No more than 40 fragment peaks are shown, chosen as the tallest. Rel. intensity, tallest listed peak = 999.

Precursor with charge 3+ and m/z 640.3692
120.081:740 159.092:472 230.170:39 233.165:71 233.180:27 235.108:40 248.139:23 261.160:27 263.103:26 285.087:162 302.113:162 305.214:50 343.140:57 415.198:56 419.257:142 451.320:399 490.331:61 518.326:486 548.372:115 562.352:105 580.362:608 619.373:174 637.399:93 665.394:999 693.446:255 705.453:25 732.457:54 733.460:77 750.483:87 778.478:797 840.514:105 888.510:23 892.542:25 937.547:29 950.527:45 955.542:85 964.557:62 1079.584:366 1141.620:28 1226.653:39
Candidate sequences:
- [+304.2071]-NVFIWDFLEK[+304.2071] (99%)
Intensity explained: 88%
Source protein: DENN domain-containing protein 5A (Dennd5a, G3V7Q0)
Protein positions: 1163-1172
Organism: Rattus norvegicus
Peak labels: {"Imm-F": 120.081, "Imm-W": 159.092, "internal-FI-CO": 233.165, "internal-DF-CO": 235.108, "internal-FI": 261.160, "internal-DF": 263.103, "internal-WD": 302.113, "tag ion": 305.214, "internal-IWD": 415.198, "b1": 419.257, "y1": 451.320, "a2": 490.331, "b2": 518.326, "y2-H2O": 562.352, "y2": 580.362, "a3": 637.399, "b3": 665.394, "y3": 693.446, "a4": 750.483, "b4": 778.478, "y4": 840.514, "y5": 955.542, "b5": 964.557, "b6": 1079.584, "y6": 1141.620, "b7": 1226.653}

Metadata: The sample was taken from Rattus norvegicus. Digest: trypsin. Measured on Q Exactive HF.